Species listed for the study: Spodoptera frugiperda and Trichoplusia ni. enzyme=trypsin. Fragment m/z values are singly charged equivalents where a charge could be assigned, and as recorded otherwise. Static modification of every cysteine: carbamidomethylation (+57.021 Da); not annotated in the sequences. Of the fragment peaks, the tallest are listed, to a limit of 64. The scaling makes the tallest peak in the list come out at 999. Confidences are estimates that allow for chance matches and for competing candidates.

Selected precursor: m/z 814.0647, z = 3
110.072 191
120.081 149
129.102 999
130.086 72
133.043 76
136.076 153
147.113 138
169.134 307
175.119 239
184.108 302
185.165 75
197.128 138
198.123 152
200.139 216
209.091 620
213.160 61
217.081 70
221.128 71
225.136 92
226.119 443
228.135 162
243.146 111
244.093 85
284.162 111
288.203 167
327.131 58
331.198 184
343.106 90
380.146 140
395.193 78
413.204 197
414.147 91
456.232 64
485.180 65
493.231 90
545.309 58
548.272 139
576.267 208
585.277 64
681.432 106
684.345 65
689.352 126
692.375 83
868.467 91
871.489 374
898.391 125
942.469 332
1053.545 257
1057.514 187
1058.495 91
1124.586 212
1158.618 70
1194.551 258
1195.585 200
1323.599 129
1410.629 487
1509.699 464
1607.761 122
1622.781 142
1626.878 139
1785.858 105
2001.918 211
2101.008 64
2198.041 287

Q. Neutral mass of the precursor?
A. In daltons, 2439.172, from (m/z − 1.00728) × 3.

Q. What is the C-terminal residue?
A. The residue is arginine (R).

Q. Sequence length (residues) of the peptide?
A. Its length is 20 residues.

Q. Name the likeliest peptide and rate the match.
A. NKPVSEYIVSEHDSYFQELR
P(correct): 0.98
Close rivals: none found

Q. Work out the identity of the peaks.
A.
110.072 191 imm. H
120.081 149 imm. F
129.102 999 unknown
130.086 72 unknown
133.043 76 unknown
136.076 153 imm. Y
147.113 138 unknown
169.134 307 unknown
175.119 239 y1
184.108 302 unknown
185.165 75 unknown
197.128 138 unknown
198.123 152 unknown
200.139 216 unknown
209.091 620 unknown
213.160 61 unknown
217.081 70 unknown
221.128 71 unknown
225.136 92 b2-H2O
226.119 443 b2-NH3
228.135 162 unknown
243.146 111 b2
244.093 85 unknown
284.162 111 int. PVS
288.203 167 y2
327.131 58 unknown
331.198 184 unknown
343.106 90 unknown
380.146 140 int. SEY
395.193 78 unknown
413.204 197 int. PVSE
414.147 91 unknown
456.232 64 unknown
485.180 65 unknown
493.231 90 int. SEYI
545.309 58 y4
548.272 139 unknown
576.267 208 int. PVSEY
585.277 64 unknown
681.432 106 unknown
684.345 65 unknown
689.352 126 int. PVSEYI
692.375 83 y5
868.467 91 unknown
871.489 374 unknown
898.391 125 unknown
942.469 332 y7
1053.545 257 unknown
1057.514 187 unknown
1058.495 91 unknown
1124.586 212 unknown
1158.618 70 unknown
1194.551 258 y9
1195.585 200 unknown
1323.599 129 y10
1410.629 487 y11
1509.699 464 y12
1607.761 122 unknown
1622.781 142 y13
1626.878 139 unknown
1785.858 105 y14
2001.918 211 y16
2101.008 64 y17
2198.041 287 y18

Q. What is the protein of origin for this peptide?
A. Kalirin isoform X1 (LOC118282267, A0A9R0ETS4, Spodoptera frugiperda), residues 1987 to 2006 (shared; other genes: 1).